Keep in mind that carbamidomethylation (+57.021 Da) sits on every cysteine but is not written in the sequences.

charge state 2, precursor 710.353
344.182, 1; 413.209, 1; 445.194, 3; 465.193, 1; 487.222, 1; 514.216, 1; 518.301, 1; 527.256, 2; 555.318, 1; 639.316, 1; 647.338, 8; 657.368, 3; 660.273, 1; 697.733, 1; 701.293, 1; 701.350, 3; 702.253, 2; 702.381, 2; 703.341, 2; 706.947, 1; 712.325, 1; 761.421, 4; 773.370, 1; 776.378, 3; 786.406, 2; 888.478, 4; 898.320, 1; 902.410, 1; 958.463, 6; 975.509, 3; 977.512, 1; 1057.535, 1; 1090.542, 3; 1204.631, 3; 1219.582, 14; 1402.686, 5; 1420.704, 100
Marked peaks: {"518.301": "y(3)", "647.338": "y(4)", "888.478": "y(6)", "975.509": "y(7)", "1090.542": "y(8)", "1219.582": "y(9)", "445.194": "b(4)", "773.370": "b(7)", "902.410": "b(8)", "514.216": "b(5)-H2O", "701.350": "precursor-H2O++"}
Interpretation: SLEDSQIEK[+86.0368]ER - 90%
PTMs: hydroxyisobutyrylation on K9; Molecular formula: C58H98N16O25; Explained intensity: 22%; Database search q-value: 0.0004; From protein: Cytochrome b-c1 complex subunit 1, mitochondrial (Uqcrc1, Q9CZ13); Position in protein: 155-165; Species: Mus musculus; Peptide ends: one end was not made by the enzyme

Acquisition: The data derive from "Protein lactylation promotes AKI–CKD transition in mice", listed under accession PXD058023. Sample species: Mus musculus. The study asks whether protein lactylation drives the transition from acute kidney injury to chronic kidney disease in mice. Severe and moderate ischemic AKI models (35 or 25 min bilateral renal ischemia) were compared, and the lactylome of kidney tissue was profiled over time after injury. Conditions of this sample: material: kidney. For digestion, trypsin was used. Which instrument? timsTOF Pro. Multiply charged fragments may be listed at their singly charged m/z, since the data were charge-deconvoluted.